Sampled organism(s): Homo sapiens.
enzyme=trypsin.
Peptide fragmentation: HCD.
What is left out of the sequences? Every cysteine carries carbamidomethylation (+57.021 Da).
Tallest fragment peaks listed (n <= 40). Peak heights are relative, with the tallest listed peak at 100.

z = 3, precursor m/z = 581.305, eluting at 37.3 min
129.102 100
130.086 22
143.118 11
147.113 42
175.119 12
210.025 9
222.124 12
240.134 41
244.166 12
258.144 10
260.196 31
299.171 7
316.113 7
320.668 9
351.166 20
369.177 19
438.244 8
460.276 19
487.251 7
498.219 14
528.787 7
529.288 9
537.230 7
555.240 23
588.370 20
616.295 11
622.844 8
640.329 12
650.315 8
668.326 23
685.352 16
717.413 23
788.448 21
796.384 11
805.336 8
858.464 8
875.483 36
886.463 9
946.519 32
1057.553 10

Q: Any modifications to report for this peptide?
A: Yes, modified as follows: cyclisation to pyroglutamate on the N-terminus.

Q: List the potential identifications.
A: (pyro)-QKEEGLQASAEKAELK
Confidence: very high

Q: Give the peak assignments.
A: 129.102 = y1-H2O | 130.086 = y1-NH3 | 147.113 = y1 | 222.124 = b2-H2O | 240.134 = b2 | 258.144 = int(KE) | 260.196 = y2 | 299.171 = int(GLQ) | 316.113 = int(EEG) | 351.166 = b3-H2O | 369.177 = b3 | 438.244 = y8 2+ | 460.276 = y4 | 498.219 = b4 | 528.787 = y10-H2O 2+ | 529.288 = y10-H2O 2+ 13C | 537.230 = b5-H2O | 555.240 = b5 | 588.370 = y5 | 622.844 = y12 2+ | 640.329 = a6 | 650.315 = b6-H2O | 668.326 = b6 | 717.413 = y6 | 788.448 = y7 | 796.384 = b7 | 875.483 = y8 | 946.519 = y9 | 1057.553 = y10-NH3

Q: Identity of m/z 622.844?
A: m/z 622.844 = y12 2+; the last 12 residues (GLQASAEKAELK), charge 2+.

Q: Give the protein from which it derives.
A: Ankyrin-2 (ANK2, Q01484), residues 1714 to 1729.

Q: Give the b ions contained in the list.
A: b2, b3, b4, b5, b6 and b7.